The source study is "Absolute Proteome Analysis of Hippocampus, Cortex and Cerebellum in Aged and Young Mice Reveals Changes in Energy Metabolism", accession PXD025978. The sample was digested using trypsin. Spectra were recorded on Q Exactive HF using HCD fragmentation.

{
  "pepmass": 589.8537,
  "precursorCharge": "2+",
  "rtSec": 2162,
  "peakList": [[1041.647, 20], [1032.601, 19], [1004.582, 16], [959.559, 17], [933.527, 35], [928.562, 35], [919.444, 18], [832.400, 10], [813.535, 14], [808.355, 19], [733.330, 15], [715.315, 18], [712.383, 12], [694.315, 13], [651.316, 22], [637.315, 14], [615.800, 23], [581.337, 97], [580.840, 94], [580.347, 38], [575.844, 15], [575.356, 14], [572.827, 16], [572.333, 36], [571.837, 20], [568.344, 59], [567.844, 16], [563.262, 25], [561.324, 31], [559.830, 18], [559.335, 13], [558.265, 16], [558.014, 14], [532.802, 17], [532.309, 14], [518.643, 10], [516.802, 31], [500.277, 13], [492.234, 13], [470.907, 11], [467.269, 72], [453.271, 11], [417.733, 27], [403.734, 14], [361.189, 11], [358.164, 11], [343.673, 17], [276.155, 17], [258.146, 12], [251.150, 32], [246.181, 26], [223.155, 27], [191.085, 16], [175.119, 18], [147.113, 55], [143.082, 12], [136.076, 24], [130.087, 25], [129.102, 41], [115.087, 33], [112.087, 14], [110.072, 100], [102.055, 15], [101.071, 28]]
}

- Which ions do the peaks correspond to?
  147.113 = y1+ +K | 246.181 = y2+ +V | 813.535 = y7+ | 928.562 = y8+ +D | 1041.647 = y9+ +L | 251.150 = b2+ +HL | 361.189 = b6++ | 417.733 = b7++ +I | 933.527 = b8+ +V | 467.269 = b8++ | 1032.601 = b9+ +V | 516.802 = b9++ | 129.102 = y1-H2O+ | 130.087 = y1-NH3+ | 223.155 = a2+ | 580.840 = prec-H2O++ | 581.337 = prec-NH3++ | 101.071 = immonium Q | 110.072 = immonium H | 112.087 = immonium R-NH3

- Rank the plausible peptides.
  HLDARQIVVK
Match probability: 99%

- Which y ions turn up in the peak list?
  y1, y2, y7, y8 and y9.

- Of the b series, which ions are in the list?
  b2, b6, b7, b8 and b9.

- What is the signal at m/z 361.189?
  That peak, m/z 361.189, is b6++: the first 6 residues (HLDARQ), charge 2+.

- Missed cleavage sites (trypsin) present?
  After R5; 1 in total.